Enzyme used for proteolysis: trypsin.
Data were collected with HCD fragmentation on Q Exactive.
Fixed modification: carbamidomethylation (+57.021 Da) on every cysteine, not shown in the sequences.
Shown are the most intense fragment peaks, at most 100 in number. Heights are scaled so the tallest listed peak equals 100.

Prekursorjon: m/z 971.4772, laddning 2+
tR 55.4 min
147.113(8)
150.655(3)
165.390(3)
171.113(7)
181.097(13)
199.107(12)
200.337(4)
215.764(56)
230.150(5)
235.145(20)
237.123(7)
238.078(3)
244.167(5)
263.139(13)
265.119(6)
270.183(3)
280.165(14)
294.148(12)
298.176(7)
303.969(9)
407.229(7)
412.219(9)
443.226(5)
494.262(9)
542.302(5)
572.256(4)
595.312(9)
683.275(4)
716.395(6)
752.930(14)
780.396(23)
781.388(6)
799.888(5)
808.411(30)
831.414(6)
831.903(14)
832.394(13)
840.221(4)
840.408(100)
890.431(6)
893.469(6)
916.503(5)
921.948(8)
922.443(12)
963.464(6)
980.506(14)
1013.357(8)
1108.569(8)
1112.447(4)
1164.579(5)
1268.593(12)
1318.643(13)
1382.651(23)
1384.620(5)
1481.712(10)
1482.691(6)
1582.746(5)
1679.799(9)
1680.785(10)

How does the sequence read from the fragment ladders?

Precursor m/z = 971.4772, charge = 2+, neutral mass = 1940.940 Da.

y series, C-terminal residue first, counted from water plus a proton (19.018):
y1 147.113: +128.095 = K
y2 294.148: +147.035 = M(+15.99)
y3 407.229: +113.081 = L/I
y4 494.262: +87.033 = S
y5 595.312: +101.050 = T
y7 780.396: +185.084 = possibly A + N, or G + Q
y8 893.469: +113.073 = L/I
y9 980.506: +87.037 = S
y10 1108.569: +128.063 = Q
y11 1268.593: +160.024 = C(+57.02)
y12 1382.651: +114.058 = N
y13 1481.712: +99.061 = V
y14 1582.746: +101.034 = T
y15 1679.799: +97.053 = P
From the last y ion to the whole peptide (MH+): 262.15 = possibly V + Y

Partial sequence: <262.15>PTVNCQSL<185.084>TSLM(+15.99)K. L = Leu or Ile.

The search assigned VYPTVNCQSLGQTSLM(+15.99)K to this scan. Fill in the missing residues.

262.15 = VY (calculated 262.132)
185.084 = GQ (calculated 185.080)
The whole peptide comes to 1940.934 Da, against 1940.940 measured.

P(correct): 0.99
Fragment matches: 147.113 y1+; 171.113 internal LG; 181.097 internal PT-H2O; 199.107 internal PT; 230.150 y2-CH4SO+; 235.145 a2+; 263.139 b2+; 280.165 internal PTV-H2O; 294.148 y2+; 298.176 internal PTV; 407.229 y3+; 412.219 internal PTVN; 443.226 b4-H2O+; 494.262 y4+; 542.302 b5-H2O+; 595.312 y5+; 716.395 y7-CH4SO+; 780.396 y7+; 808.411 y15-CH4SO++; 831.414 y15-H2O++; 831.903 y15-NH3++; 840.408 y15++; 893.469 y8+; 921.948 y16++; 922.443 y16++ M+1; 963.464 y9-NH3+; 980.506 y9+; 1108.569 y10+; 1268.593 y11+; 1318.643 y12-CH4SO+; 1382.651 y12+; 1481.712 y13+; 1582.746 y14+; 1679.799 y15+